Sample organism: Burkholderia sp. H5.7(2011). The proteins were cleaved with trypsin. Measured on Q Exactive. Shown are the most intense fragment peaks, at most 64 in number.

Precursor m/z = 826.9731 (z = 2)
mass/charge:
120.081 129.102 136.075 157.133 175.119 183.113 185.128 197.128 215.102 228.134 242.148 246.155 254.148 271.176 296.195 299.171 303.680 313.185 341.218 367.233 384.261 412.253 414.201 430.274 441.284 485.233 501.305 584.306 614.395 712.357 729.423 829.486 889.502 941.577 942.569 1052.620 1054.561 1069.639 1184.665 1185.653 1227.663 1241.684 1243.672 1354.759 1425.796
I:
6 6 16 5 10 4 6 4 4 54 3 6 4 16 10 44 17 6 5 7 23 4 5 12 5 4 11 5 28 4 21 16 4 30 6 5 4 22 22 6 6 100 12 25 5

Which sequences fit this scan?
AGVALGDQIVDLAALAR (near certain)

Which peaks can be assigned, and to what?
157.13  int(AL-CO)
175.12  y1
185.13  int(AL)
215.10  int(VD)
228.13  b3
242.15  int(QI)
246.16  y2
271.18  a4
299.17  b4
341.22  int(QIV)
384.26  a5
412.25  b5
430.27  y4
501.31  y5
584.31  b7
614.40  y6
712.36  b8
729.42  y7
941.58  y9
1052.62  y10-NH3
1069.64  y10
1184.67  y11
1241.68  y12
1354.76  y13
1425.80  y14

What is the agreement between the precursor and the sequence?
Calculated m/z: 826.9701; error: +3.6 ppm.

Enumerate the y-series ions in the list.
y1, y2, y4, y5, y6, y7, y9, y10, y11, y12, y13 and y14.

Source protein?
fumarylacetoacetase (WS90_22695, A0A103ZD62, Burkholderia cepacia), residues 49 to 65; it is shared, with other genes numbering 14.

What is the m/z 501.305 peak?
m/z 501.305 is identified as y5, representing the last 5 residues (AALAR), charge 1+.